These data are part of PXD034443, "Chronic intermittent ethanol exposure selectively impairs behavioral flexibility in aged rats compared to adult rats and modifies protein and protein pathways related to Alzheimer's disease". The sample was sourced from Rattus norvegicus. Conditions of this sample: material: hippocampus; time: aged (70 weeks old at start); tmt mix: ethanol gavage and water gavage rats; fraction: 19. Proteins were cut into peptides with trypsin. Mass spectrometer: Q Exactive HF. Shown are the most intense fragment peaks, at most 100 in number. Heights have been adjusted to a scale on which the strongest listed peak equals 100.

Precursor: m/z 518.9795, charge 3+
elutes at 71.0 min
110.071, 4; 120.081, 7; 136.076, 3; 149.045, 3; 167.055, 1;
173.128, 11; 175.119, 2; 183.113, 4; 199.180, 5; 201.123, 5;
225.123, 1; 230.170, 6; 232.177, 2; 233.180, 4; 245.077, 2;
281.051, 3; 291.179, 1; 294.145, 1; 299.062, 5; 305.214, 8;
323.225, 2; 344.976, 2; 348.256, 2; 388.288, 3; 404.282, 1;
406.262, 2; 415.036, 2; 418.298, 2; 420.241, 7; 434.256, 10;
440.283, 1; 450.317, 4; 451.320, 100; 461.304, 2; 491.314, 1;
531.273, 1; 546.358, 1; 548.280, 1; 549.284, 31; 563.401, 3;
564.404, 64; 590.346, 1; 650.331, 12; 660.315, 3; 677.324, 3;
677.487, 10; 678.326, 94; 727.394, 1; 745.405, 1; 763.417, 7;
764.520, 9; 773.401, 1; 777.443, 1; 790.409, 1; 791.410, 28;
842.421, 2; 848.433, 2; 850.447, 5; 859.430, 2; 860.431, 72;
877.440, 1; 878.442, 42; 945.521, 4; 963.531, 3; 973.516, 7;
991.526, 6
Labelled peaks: internal-LS-CO (173.128) | internal-LS-H2O (183.113) | internal-LS (201.123) | internal-DE (245.077) | whole tag (305.214) | a1 (406.262) | b1 (434.256) | y1 (451.320) | b2-H2O (531.273) | b2 (549.284) | y2 (564.404) | a3 (650.331) | b3-H2O (660.315) | y3 (677.487) | b3 (678.326) | a4 (763.417) | y4 (764.520) | b4-H2O (773.401) | b4 (791.410) | a5 (850.447) | b5-H2O (860.431) | b5 (878.442) | a6 (963.531) | b6-H2O (973.516) | b6 (991.526)
Candidates, best first: {"[TMTpro]-EDELSLIK[TMTpro]": 0.99}
Chemical formula: C57[13C]14H121N11[15N]4O22 | Intensity explained: 84% | Species: Rattus norvegicus | Precursor neutral mass: 1553.917 Da